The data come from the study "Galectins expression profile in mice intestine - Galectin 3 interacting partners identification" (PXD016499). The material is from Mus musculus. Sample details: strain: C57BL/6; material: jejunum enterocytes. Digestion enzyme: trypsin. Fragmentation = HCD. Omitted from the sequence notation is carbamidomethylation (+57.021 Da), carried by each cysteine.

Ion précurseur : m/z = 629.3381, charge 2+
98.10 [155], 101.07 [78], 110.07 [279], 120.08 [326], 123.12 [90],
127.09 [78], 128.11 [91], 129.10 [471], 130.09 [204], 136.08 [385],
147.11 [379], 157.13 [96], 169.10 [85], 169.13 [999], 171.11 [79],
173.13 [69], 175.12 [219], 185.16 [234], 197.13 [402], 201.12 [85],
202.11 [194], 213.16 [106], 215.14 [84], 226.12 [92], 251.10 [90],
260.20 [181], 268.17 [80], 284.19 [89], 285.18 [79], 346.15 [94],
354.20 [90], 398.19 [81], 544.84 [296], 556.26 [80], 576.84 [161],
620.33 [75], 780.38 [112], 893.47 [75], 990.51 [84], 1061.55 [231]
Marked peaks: 169.13 = a2; 129.10 = y1-H2O; 197.13 = b2; 147.11 = y1; 1061.55 = y11; 130.09 = y1-NH3; 260.20 = y2; 990.51 = y10; 268.17 = b3
Candidates:
* [Delta:H(2)C(2)]-AVAGDASESALLK (confidence 0.35)
Observed mass: 1256.662 Da